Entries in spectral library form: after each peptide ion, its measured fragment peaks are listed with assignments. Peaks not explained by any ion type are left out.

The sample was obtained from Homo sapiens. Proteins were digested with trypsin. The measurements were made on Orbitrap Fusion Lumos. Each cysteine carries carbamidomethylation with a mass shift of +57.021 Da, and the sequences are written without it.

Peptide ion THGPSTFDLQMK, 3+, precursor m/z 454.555
<peaks>
101.071	101 "Q immonium"
120.081	999 "F immonium"
129.103	227 "y(1)-H2O"
130.086	118 "y(1)-NH3"
147.113	138 "y(1)"
239.115	297 "b(2)"
278.154	202 "y(2)"
296.137	143 "b(3)"
389.187	167 "y(3)-NH3"
462.211	173 "b(5)-H2O"
519.301	277 "y(4)"
563.261	253 "b(6)-H2O"
581.271	269 "b(6)"
634.331	619 "y(5)"
</peaks>
Conf.: confident

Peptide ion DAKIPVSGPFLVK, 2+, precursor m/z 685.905
<peaks>
129.102	440 "y(1)-H2O"
147.113	27 "y(1)"
200.140	34 "internal-AK"
229.156	24 "y(2)-NH3"
246.181	17 "y(2)"
297.156	83 "b(3)-H2O"
315.167	170 "b(3)"
341.182	42 "internal-PVSG"
400.256	57 "a(4)"
410.241	163 "b(4)-H2O"
428.252	424 "b(4)"
472.281	106 "y(9)++"
585.301	22 "internal-PVSGPF"
603.392	23 "y(5)"
660.411	39 "y(6)"
747.443	79 "y(7)"
846.517	28 "y(8)"
925.561	28 "y(9)-H2O"
943.564	999 "y(9)"
1056.649	114 "y(10)"
</peaks>
Conf.: confident

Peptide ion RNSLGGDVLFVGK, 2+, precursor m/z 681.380
<peaks>
120.081	505 "F immonium"
129.102	500 "y(1)-H2O"
147.113	604 "y(1)"
186.124	339 "y(2)-H2O"
204.134	925 "y(2)"
303.202	495 "y(3)"
700.341	385 "b(7)"
799.405	652 "b(8)"
912.486	999 "b(9)"
1059.557	829 "b(10)"
1158.629	584 "b(11)"
</peaks>
Conf.: confident

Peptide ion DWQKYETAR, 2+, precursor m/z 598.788
<peaks>
101.071	186 "Q immonium"
175.120	204 "y(1)"
274.120	582 "a(2)"
284.101	107 "b(2)-H2O"
302.114	280 "b(2)"
347.207	154 "y(3)"
430.177	156 "b(3)"
439.232	216 "y(7)-H2O++"
439.724	333 "y(7)-NH3++"
476.246	311 "y(4)"
541.277	242 "y(8)++"
589.791	92 "precursor-H2O++"
590.285	257 "precursor-NH3++"
639.314	962 "y(5)"
767.410	999 "y(6)"
878.452	153 "y(7)-NH3"
895.465	527 "y(7)"
</peaks>
Conf.: confident

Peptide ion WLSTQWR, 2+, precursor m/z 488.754
<peaks>
159.092	329 "W immonium"
175.119	107 "y(1)"
230.114	37 "internal-TQ"
272.176	503 "a(2)"
300.172	25 "b(2)"
344.172	31 "y(2)-NH3"
361.204	43 "y(2)"
472.232	34 "y(3)-NH3"
590.307	110 "y(4)"
659.331	28 "y(5)-H2O"
677.339	999 "y(5)"
790.424	377 "y(6)"
</peaks>
Conf.: confident